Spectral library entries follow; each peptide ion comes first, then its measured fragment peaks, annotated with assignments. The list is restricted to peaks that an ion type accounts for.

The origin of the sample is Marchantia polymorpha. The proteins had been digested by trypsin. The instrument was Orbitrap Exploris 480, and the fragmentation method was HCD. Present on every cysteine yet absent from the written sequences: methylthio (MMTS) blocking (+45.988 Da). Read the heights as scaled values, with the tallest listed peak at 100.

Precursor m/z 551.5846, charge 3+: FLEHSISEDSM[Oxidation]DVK
[
- 120.081: 100.0 [immonium F]
- 129.102: 9.2 [y1-H2O]
- 130.086: 6.1 [y1-NH3]
- 147.113: 13.5 [y1]
- 189.087: 11.3 [SE-CO internal]
- 199.071: 4.4 [SE-H2O internal]
- 217.082: 4.8 [SE internal]
- 225.098: 6.4 [HS internal]
- 233.165: 21.7 [a2]
- 246.181: 17.4 [y2]
- 249.098: 5.7 [EH-H2O internal]
- 261.159: 4.8 [b2]
- 267.108: 16.1 [EH internal]
- 336.130: 6.5 [EHS-H2O internal]
- 350.100: 4.8 [DSM[Oxidation] internal]
- 354.141: 5.1 [EHS internal]
- 361.207: 5.3 [y3]
- 380.193: 4.3 [LEH internal]
- 467.222: 6.3 [LEHS internal]
- 508.241: 4.8 [y4]
- 527.261: 5.2 [b4]
- 531.276: 6.2 [y5-CH4SO]
- 595.275: 9.2 [y5]
- 596.279: 10.5 [b5-H2O]
- 614.292: 14.6 [b5]
- 646.304: 8.2 [y6-CH4SO]
- 710.302: 15.3 [y6]
- 796.395: 6.7 [b7-H2O]
- 862.379: 12.8 [y8-CH4SO]
- 926.375: 11.6 [y8]
- 1126.493: 4.4 [y10]
]
Assignment confidence: 0.99

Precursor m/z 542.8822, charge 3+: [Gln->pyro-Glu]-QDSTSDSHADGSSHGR
[
- 199.071: 15.3 [a2]
- 225.097: 19.6 [SH internal]
- 227.066: 21.2 [b2]
- 340.124: 14.8 [DSH internal]
- 462.206: 42.8 [y9++]
- 505.722: 59.4 [y10++]
- 563.235: 35.4 [y11++]
- 597.745: 14.4 [y12-H2O++]
- 600.284: 55.4 [y6]
- 606.751: 100.0 [y12++]
- 657.275: 28.7 [y13++]
- 715.312: 46.6 [y7]
- 786.350: 75.0 [y8]
]
Assignment confidence: 0.99

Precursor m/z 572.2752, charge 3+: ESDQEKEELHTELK
[
- 129.102: 100.0 [y1-H2O]
- 130.086: 57.4 [y1-NH3]
- 147.113: 65.3 [y1]
- 189.086: 20.9 [a2]
- 199.071: 17.1 [b2-H2O]
- 231.097: 17.7 [TE internal]
- 244.092: 14.9 [DQ internal]
- 260.196: 71.4 [y2]
- 314.098: 18.2 [b3-H2O]
- 314.176: 26.4 [y5++]
- 331.125: 17.9 [SDQ internal]
- 371.227: 16.3 [y3-H2O]
- 442.156: 16.3 [b4-H2O]
- 481.238: 15.5 [ELHT internal]
- 490.286: 48.5 [y4]
- 566.272: 40.8 [prec-H2O+++]
- 604.266: 11.7 [b10-H2O++]
- 609.334: 12.4 [y5-H2O]
- 627.344: 33.7 [y5]
- 654.789: 26.2 [b11-H2O++]
- 683.847: 16.9 [y11-NH3++]
- 719.307: 29.3 [b12-H2O++]
- 740.422: 14.1 [y6]
- 793.388: 13.6 [y13++]
- 828.335: 17.3 [b7-H2O]
- 869.474: 13.5 [y7]
- 957.376: 21.1 [b8-H2O]
- 980.506: 11.3 [y8-H2O]
- 998.516: 19.0 [y8]
- 1070.459: 15.9 [b9-H2O]
]
Assignment confidence: 0.99

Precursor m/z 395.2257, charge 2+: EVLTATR
[
- 158.092: 8.2 [y1-NH3]
- 173.092: 5.4 [TA internal]
- 175.119: 33.6 [y1]
- 185.164: 8.5 [VL-CO internal]
- 187.144: 11.3 [LT-CO internal]
- 201.123: 84.6 [a2]
- 211.107: 12.8 [b2-H2O]
- 213.160: 8.1 [VL internal]
- 215.139: 8.9 [LT internal]
- 229.118: 13.2 [b2]
- 259.140: 11.7 [y2-NH3]
- 276.166: 11.2 [y2]
- 347.203: 52.8 [y3]
- 431.225: 5.6 [y4-NH3]
- 448.250: 100.0 [y4]
- 543.324: 9.3 [y5-H2O]
- 561.334: 89.6 [y5]
]
Assignment confidence: 0.99

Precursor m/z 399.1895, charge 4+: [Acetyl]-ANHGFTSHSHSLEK
[
- 120.081: 100.0 [immonium F]
- 129.102: 12.8 [y1-H2O]
- 130.086: 8.7 [y1-NH3]
- 147.113: 12.5 [y1]
- 258.145: 4.5 [y2-H2O]
- 276.155: 3.5 [y2]
- 365.157: 1.7 [b3]
- 389.239: 1.8 [y3]
- 419.214: 2.5 [y7++]
- 422.178: 3.8 [b4]
- 462.730: 1.5 [y8++]
- 476.271: 2.6 [y4]
- 569.246: 1.9 [b5]
- 613.330: 1.6 [y5]
- 700.361: 4.1 [y6]
]
Assignment confidence: 0.99